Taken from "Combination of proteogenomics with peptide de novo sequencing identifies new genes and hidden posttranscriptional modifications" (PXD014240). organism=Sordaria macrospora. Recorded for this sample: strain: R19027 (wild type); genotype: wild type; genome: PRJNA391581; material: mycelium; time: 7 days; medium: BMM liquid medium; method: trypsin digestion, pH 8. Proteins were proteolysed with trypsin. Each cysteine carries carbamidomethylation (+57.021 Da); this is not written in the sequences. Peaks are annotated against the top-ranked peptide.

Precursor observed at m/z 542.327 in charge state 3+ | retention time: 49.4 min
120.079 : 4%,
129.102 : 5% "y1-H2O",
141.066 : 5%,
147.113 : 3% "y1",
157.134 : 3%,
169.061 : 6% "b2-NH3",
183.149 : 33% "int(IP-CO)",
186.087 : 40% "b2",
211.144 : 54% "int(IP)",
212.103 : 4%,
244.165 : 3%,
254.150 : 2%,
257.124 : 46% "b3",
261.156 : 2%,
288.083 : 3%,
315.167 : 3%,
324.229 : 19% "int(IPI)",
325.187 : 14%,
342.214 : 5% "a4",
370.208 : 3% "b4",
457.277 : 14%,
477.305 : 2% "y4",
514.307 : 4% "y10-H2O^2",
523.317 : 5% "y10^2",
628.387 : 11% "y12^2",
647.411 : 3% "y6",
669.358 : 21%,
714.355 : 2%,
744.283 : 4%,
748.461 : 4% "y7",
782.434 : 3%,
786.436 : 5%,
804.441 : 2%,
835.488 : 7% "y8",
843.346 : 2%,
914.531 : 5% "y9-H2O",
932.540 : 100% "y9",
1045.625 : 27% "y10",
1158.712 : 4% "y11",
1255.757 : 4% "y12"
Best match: ANAIPILPSTGLTTKK (prob. 0.99)
PTMs: none
Molecular formula: C73H129N19O22
Theoretical neutral mass: 1623.9560 Da
Matched intensity: 80%
Bond coverage: 11 of 15
Organism: Sordaria macrospora
Likely also present: DGDAAGEQVIPDPVGGK, 3+, precursor 542.27. Ions: y3 261.16, b3 288.08, y5 457.28, y7 669.36, b8 744.28, b9 843.35